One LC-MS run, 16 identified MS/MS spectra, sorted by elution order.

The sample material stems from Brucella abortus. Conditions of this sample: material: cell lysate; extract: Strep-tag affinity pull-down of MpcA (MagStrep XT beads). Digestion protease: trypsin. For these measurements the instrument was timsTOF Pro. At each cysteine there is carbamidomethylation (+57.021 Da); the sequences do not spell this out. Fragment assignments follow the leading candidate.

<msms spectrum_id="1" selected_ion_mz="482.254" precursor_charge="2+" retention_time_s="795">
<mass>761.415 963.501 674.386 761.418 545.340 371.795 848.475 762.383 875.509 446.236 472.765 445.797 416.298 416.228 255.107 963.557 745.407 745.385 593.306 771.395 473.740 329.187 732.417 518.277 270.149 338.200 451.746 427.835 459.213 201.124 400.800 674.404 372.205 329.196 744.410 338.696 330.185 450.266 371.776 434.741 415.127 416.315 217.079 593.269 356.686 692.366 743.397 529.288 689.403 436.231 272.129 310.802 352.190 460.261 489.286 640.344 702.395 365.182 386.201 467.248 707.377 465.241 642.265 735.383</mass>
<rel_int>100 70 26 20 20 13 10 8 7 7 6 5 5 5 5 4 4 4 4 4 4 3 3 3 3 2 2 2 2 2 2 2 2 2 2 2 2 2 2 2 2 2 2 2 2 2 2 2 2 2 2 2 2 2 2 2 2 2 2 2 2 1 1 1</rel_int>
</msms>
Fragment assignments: b2-NH3 255.107, y7-NH3^2+ 416.228, y4 446.236, prec-NH3^2+ 473.740, b4 518.277, y5 593.306, y6 692.366, y7 848.475, prec 963.501
Rank 1: DRVFPSSR (prob. 0.90)
Protein match: MaeB, NADP-dependent malic enzyme (maeB, Q57DB2)
Organism: Brucella abortus

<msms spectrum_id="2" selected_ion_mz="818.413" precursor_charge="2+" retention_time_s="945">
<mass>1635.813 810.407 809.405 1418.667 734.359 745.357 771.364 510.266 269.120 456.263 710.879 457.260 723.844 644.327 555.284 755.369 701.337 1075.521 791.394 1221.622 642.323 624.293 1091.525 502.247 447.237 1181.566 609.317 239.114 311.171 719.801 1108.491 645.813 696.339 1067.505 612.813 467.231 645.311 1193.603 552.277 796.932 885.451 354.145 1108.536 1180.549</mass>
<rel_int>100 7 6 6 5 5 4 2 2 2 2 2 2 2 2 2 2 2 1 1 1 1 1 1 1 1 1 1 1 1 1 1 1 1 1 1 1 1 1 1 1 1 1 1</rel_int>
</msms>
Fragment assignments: y4 456.263, y9-H2O^2+ 502.247, b6-H2O 510.266, y6 642.323, b8-H2O 734.359, b15^2+ 745.357, y7 771.364, prec-H2O^2+ 809.405, y10-NH3 1091.525, y10 1108.536, b12 1180.549, y11 1221.622, b14 1418.667, prec 1635.813
Rank 1: GGQATLSHLEADHTAK (prob. 0.90)
Protein match: C-type lysozyme inhibitor domain-containing protein (BruAb1_0102, Q57FR6)
Organism: Brucella abortus

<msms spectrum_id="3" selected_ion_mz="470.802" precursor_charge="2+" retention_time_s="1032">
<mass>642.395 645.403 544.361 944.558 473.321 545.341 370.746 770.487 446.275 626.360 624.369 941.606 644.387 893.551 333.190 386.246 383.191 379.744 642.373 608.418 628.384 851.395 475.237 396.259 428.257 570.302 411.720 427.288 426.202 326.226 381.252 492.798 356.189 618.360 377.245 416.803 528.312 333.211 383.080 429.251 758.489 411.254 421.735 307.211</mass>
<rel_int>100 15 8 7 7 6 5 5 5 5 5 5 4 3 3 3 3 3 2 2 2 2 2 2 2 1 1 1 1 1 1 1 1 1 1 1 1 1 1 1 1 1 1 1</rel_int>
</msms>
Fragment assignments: y3 333.190, int(PVLA) 381.252, b4 396.259, y4-H2O 428.257, y4-NH3 429.251, y4 446.275, y5-NH3 528.312, y5 545.341, b6 608.418, y6 642.395, y7 770.487
Rank 1: GLKPVLASR (prob. 0.99)
Protein match: Saccharopine dehydrogenase NADP binding domain-containing protein (BruAb2_1086, Q576H5)
Organism: Brucella abortus

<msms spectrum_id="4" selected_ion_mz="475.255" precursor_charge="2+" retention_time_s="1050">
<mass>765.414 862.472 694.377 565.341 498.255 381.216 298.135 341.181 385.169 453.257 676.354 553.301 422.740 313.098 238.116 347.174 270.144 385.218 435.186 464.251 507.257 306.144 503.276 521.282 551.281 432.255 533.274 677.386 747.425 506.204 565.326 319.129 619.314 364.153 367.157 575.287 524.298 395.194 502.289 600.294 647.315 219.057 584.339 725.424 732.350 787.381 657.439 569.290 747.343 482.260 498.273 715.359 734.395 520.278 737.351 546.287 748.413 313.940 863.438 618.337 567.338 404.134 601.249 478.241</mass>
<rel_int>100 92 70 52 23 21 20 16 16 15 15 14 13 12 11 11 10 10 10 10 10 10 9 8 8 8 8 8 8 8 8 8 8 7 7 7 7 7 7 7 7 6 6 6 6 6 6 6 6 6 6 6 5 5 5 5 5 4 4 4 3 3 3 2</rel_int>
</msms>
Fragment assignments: b3-H2O 238.116, int(AYA) 306.144, b4-H2O 367.157, y3 381.216, b4 385.169, y8-H2O^2+ 422.740, int(PAEIA) 482.260, b5 498.255, b6-H2O 551.281, y5 565.341, b6 569.290, y6-H2O 676.354, y6 694.377, b7 732.350, y7 765.414, y8 862.472
Rank 1: SPAEIAYAK (prob. 0.99)
Protein match: Peptidase, M24 family (BruAb1_1520, Q57BY6)
Organism: Brucella abortus

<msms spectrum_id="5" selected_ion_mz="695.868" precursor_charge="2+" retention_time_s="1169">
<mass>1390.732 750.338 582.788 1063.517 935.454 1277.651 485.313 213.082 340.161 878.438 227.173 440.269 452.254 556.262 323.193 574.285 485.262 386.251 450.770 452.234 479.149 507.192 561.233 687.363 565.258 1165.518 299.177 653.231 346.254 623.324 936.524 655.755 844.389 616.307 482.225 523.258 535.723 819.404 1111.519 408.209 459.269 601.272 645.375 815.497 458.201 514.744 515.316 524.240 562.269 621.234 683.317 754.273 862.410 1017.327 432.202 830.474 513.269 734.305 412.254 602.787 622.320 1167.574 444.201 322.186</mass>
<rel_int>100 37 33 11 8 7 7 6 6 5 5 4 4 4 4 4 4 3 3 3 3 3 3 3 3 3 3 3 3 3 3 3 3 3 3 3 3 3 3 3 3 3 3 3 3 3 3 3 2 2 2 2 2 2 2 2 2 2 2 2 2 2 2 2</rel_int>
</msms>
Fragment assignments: b2 227.173, y2 322.186, y9-H2O^2+ 523.258, y10^2+ 582.788, prec-NH3^2+ 687.363, y6 750.338, y7 878.438, y8 935.454, y9 1063.517, y11 1277.651, prec 1390.732
Rank 1: LITQGKPSDEFR (prob. 0.99)
Protein match: NADH:ubiquinone reductase (non-electrogenic) (BruAb2_0744, Q577N8)
Organism: Brucella abortus

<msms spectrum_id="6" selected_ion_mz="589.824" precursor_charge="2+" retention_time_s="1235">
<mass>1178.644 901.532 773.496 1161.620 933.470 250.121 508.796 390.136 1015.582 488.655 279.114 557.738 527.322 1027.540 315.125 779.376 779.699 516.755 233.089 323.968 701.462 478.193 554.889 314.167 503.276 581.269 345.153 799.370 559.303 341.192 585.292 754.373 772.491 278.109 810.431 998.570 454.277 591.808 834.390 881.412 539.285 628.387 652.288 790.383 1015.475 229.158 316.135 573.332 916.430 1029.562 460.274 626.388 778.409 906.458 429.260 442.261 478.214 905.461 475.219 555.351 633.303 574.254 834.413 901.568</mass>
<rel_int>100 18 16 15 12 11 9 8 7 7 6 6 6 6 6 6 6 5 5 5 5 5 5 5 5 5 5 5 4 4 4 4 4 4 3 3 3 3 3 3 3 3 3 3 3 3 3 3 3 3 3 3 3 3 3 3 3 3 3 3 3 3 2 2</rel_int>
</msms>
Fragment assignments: y2-NH3 229.158, a2 250.121, b2 278.109, b3-NH3 390.136, y4-H2O 442.261, y4 460.274, b4 478.193, b5-NH3 574.254, y6 701.462, y7 772.491, b7 834.390, y8 901.532, b8-NH3 916.430, b8 933.470, y9-NH3 998.570, y9 1015.582, prec 1178.644
Rank 1: YNEALKDVVK (prob. 0.99)
Protein match: DegT/DnrJ/EryC1/StrS family protein (BruAb1_1588, Q57BS1)
Organism: Brucella abortus

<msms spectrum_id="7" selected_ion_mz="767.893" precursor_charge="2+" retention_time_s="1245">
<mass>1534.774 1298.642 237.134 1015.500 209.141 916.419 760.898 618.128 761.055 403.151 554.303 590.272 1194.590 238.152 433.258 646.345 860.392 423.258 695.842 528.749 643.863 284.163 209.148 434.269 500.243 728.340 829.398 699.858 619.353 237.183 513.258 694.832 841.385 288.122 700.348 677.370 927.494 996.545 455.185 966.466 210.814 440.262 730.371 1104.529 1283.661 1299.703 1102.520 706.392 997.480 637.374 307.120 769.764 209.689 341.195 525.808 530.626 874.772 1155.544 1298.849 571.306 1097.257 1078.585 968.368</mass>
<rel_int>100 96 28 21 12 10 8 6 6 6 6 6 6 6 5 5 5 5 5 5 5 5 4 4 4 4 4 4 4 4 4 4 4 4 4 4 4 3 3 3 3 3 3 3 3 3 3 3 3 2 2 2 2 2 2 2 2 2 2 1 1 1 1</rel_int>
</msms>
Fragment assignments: a2 209.141, b2 237.134, int(PVS) 284.163, y3 341.195, b4 433.258, y4 440.262, y5 571.306, b6 619.353, b13^2+ 694.832, y6 700.348, b7 706.392, y7 829.398, y8 916.419, y9-H2O 997.480, y9 1015.500, y10 1102.520, b11 1194.590, y12 1298.642, prec 1534.774
Rank 1: HVPVSVSEEMVGHK (prob. 0.99)
Protein match: Small ribosomal subunit protein uS19 (rpsS, Q57CR2)
Organism: Brucella abortus

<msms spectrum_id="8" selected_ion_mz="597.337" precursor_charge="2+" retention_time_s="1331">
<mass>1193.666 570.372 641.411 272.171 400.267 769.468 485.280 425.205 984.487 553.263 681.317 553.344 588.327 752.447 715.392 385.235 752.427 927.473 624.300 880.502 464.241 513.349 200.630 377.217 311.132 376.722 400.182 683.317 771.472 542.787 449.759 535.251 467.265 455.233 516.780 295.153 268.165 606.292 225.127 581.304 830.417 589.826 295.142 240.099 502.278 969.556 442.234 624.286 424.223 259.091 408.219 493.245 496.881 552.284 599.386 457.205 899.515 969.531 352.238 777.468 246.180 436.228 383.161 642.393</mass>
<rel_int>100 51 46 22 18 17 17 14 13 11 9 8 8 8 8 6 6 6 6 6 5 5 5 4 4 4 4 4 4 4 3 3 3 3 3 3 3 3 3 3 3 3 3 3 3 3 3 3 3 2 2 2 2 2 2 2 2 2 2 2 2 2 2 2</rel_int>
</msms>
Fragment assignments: b2 225.127, a3 268.165, y2 272.171, y7-NH3^2+ 376.722, y7^2+ 385.235, int(AEQA) 400.182, y3 400.267, b4 425.205, y8^2+ 449.759, y9^2+ 485.280, y4 513.349, b5-H2O 535.251, b5 553.263, y5-NH3 553.344, y5 570.372, prec-H2O^2+ 588.327, b6-H2O 606.292, b6 624.300, y6 641.411, b7 681.317, y7-NH3 752.447, y7 769.468, y8-H2O 880.502, y9 969.556, prec 1193.666
Rank 1: (pyro)-QIAEQAGIKPR (prob. 0.99)
Protein match: NtrX, nitrogen regulation protein NtrX (ntrX, Q57D23)
Organism: Brucella abortus

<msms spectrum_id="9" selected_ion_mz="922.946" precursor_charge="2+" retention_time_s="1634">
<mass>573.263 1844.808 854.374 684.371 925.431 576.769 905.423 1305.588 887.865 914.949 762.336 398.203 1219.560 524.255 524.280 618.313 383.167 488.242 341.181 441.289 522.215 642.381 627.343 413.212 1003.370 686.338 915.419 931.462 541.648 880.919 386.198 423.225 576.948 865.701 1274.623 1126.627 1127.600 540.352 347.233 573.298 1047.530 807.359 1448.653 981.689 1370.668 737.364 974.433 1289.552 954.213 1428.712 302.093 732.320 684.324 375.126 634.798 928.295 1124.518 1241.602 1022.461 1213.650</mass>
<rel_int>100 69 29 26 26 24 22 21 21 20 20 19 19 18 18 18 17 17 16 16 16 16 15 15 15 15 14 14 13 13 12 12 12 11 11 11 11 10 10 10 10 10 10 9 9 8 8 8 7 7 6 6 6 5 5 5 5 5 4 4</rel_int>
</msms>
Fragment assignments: y5 573.263, b7 627.343, b8 684.371, y6 686.338, y8 915.419, y12 1305.588
Rank 1: VQVAAASGVM(ox)NDIPDGER (prob. 0.90)
Protein match: UDP-3-O-acylglucosamine N-acyltransferase (lpxD, P0C111)
Organism: Brucella abortus

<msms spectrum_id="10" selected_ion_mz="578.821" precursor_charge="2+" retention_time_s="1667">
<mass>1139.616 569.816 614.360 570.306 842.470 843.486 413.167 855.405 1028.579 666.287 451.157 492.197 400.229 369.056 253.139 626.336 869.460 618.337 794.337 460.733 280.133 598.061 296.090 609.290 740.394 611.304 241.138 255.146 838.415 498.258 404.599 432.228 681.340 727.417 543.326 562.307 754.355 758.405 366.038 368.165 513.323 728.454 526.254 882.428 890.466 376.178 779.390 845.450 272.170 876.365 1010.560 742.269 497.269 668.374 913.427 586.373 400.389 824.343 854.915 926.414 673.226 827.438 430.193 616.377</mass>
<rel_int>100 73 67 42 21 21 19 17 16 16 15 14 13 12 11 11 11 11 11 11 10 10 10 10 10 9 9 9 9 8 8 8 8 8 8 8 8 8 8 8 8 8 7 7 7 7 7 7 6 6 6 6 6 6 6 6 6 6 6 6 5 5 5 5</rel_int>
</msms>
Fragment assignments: y2-NH3 255.146, y2 272.170, y3 400.229, b4-NH3 413.167, b4 430.193, b5-NH3 526.254, prec-H2O^2+ 569.816, prec-NH3^2+ 570.306, y5 614.360, y7 842.470, y9-H2O 1010.560, y9 1028.579
Rank 1: QSVDITLQPR (prob. 0.99)
Protein match: DNA-binding response regulator (BruAb1_0631, Q57EC8)
Organism: Brucella abortus

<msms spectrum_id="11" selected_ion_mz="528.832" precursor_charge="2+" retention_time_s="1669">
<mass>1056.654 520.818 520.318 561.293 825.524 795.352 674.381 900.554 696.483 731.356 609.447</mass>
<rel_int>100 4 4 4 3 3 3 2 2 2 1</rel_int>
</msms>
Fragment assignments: prec-NH3^2+ 520.318, prec-NH3^2+ iso1 520.818, y5 561.293, b5 609.447, y6 674.381, b6 696.483, b7 825.524, y8 900.554, prec 1056.654
Rank 1: RLILLSEGR (prob. 0.90)
Protein match: Adenosylhomocysteinase (ahcY, Q57AG3)
Organism: Brucella abortus

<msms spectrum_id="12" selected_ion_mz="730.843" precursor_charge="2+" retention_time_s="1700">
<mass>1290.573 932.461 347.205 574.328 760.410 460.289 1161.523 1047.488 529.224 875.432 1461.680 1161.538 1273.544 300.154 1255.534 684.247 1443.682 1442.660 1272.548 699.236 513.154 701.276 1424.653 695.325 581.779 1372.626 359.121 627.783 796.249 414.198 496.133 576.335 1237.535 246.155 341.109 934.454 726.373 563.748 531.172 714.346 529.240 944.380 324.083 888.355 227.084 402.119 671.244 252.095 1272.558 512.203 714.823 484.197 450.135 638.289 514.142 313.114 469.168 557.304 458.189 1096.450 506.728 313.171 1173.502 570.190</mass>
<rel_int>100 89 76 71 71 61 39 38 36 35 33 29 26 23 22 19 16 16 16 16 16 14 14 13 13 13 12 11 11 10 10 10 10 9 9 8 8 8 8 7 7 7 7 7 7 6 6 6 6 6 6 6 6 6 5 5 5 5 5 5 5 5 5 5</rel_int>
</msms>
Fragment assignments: y2 246.155, b3 300.154, int(END-H2O) 341.109, y3 347.205, int(END) 359.121, b4 414.198, int(VEND) 458.189, y4 460.289, b5-NH3 512.203, b5 529.224, int(DWNL) 529.240, y5-NH3 557.304, y5 574.328, b7-NH3 684.247, y12^2+ 695.325, b7 701.276, y6 760.410, y7 875.432, y8 932.461, y9 1047.488, y10 1161.523, y11-H2O 1272.558, y11-NH3 1273.544, y11 1290.573, y12-NH3 1372.626
Rank 1: AVENDGDWNLTAR (prob. 0.99)
Protein match: Vitamin B12-dependent ribonucleotide reductase (BruAb1_1048, Q57D87)
Organism: Brucella abortus

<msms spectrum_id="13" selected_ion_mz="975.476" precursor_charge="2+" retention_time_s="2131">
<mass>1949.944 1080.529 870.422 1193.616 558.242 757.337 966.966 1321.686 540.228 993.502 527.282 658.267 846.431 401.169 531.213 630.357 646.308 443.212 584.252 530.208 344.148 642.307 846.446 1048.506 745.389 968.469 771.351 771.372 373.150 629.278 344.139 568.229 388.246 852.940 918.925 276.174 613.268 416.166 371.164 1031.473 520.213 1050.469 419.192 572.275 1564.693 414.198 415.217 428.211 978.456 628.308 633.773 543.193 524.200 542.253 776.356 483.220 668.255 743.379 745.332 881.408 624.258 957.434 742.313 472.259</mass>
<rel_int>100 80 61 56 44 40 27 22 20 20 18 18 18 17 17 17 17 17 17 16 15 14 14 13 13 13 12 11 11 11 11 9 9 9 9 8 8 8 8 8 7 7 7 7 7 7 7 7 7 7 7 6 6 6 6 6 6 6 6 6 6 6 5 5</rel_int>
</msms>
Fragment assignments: b3 344.148, int(DVDA) 401.169, int(VDAQ) 414.198, a4 415.217, int(DAQI) 428.211, b4 443.212, b5-H2O 540.228, b5 558.242, b6 629.278, y5 630.357, y6 745.389, b7 757.337, y7 846.431, b8 870.422, prec-NH3^2+ 966.966, y8 993.502, y9 1080.529, y10 1193.616, y11 1321.686, prec 1949.944
Rank 1: VEDVDAQISFTDNQLQK (prob. 0.99)
Protein match: Cell division coordinator CpoB (cpoB, Q57BI7)
Organism: Brucella abortus

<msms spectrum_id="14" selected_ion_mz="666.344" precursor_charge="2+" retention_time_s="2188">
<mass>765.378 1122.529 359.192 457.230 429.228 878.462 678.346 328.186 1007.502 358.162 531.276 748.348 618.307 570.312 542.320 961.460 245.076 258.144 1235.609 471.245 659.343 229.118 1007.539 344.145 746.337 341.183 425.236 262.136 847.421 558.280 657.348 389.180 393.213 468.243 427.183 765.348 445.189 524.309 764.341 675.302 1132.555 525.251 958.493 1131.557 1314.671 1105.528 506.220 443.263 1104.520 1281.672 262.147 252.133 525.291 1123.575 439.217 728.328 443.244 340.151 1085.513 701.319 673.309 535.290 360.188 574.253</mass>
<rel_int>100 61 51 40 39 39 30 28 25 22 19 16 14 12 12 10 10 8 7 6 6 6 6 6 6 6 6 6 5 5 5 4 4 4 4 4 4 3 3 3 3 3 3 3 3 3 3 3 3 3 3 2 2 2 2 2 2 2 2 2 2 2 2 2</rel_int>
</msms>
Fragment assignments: b3 258.144, b5-NH3 468.243, y4 506.220, prec-H2O^2+ 657.348, y6 748.348, y7 847.421, y8 961.460, y10 1131.557, y10 iso1 1132.555
Rank 1: SLGLNVELDDTR (prob. 0.90)
Protein match: DNA-directed RNA polymerase subunit beta (rpoB, Q57CP8)
Organism: Brucella abortus

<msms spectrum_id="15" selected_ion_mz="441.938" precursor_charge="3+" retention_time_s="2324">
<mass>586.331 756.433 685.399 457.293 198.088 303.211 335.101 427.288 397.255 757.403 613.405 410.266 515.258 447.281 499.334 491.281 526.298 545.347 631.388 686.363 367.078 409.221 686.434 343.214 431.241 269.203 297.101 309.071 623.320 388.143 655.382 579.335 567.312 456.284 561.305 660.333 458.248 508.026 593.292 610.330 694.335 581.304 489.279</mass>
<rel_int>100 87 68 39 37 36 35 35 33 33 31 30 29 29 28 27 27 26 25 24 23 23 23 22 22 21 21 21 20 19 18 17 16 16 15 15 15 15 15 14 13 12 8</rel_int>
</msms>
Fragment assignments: y2 303.211, y4 489.279, y5 586.331, y6 685.399, y7 756.433
Rank 1: LLDILAVPADKR (prob. 0.90)
Protein match: Methionine--tRNA ligase (metG, Q57DD3)
Organism: Brucella abortus

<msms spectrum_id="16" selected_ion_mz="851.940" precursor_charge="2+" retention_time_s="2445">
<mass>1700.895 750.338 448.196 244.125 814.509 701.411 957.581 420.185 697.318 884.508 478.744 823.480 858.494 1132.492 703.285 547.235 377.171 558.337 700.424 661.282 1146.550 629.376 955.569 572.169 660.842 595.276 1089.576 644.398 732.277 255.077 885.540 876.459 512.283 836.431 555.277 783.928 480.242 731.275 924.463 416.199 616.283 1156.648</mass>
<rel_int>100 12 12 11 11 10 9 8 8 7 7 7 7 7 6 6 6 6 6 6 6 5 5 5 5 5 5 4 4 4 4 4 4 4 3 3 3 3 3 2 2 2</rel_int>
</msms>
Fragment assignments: b4 416.199, b5 547.235, y6 558.337, y7 629.376, b6 661.282, y8 700.424, b7-NH3 731.275, y11 955.569, y13 1156.648
Rank 1: GPFNMNSAAIAAGAAAIR (prob. 0.90)
Protein match: Histidinol-phosphate aminotransferase (hisC, Q57AR7)
Organism: Brucella abortus